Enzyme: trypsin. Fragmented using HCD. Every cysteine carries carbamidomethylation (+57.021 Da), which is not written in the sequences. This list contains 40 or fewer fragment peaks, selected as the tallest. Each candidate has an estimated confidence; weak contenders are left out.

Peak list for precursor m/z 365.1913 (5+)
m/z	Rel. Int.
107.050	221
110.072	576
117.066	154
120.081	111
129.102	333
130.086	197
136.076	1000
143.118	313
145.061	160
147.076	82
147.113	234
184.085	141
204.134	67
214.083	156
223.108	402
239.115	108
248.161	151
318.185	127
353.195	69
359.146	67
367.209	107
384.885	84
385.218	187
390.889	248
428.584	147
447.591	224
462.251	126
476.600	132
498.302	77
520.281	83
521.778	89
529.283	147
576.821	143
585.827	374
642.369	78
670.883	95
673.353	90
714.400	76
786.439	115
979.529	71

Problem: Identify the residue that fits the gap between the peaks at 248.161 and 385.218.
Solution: That is a gap of 137.057, so it matches histidine (H) (residue mass 137.059).

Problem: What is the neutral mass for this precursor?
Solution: 1820.920 Da, the result of (m/z minus 1.00728) times 5.

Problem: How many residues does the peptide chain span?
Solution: 16 residues in total.

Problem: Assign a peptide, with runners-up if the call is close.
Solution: GSSYSGLLERHHIHTK
Confidence in the match: 0.90
Other possibilities: none in contention

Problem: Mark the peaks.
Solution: [(136.076, "immonium Y"), (110.072, "immonium H"), (585.827, "y9++"), (129.102, "y1-H2O"), (390.889, "y9+++"), (147.113, "y1"), (447.591, "y11+++"), (130.086, "y1-NH3"), (385.218, "y3"), (145.061, "b2"), (214.083, "b3-H2O"), (117.066, "a2"), (248.161, "y2"), (529.283, "y8++"), (428.584, "y10+++"), (576.821, "y9-H2O++"), (476.600, "y12+++"), (318.185, "y5++"), (239.115, "int. HT"), (367.209, "y3-H2O"), (670.883, "y11++"), (520.281, "y8-H2O++"), (642.369, "y10++"), (498.302, "y4"), (714.400, "y12++"), (353.195, "y8+++")]